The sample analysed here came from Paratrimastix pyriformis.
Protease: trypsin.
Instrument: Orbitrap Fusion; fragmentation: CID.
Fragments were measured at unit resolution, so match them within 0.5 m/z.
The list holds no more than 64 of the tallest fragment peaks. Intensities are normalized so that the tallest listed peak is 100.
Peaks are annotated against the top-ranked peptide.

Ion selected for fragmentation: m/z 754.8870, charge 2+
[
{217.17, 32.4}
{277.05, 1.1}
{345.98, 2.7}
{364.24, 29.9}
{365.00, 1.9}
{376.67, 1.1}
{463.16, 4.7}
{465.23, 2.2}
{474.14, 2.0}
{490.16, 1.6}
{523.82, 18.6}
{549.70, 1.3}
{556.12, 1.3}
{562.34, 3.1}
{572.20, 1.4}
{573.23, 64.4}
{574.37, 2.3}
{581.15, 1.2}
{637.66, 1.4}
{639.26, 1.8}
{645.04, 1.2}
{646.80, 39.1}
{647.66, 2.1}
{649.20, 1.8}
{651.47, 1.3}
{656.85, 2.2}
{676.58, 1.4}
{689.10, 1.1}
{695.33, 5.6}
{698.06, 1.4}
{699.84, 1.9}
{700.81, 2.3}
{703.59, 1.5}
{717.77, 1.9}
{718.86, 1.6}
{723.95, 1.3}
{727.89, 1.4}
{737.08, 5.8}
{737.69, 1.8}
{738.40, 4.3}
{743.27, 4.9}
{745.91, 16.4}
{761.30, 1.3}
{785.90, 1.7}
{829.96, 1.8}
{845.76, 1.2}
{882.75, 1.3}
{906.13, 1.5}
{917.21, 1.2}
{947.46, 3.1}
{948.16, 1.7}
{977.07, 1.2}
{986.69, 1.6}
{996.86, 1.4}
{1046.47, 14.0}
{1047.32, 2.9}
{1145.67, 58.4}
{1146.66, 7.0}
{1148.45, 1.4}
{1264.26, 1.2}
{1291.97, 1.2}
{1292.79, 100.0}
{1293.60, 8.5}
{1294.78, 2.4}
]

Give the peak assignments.
217.17 = y2, 364.24 = y3, 463.16 = y4, 562.34 = y5, 947.46 = b6, 1046.47 = b7, 1145.67 = b8, 1292.79 = b9, 743.27 = b5-H2O, 745.91 = parent-H2O++, 1047.32 = b7 isotope, 1146.66 = b8 isotope, 1293.60 = b9 isotope

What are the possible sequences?
(tmt)-MEVGDWVVFPT
Chance of being right: 0.99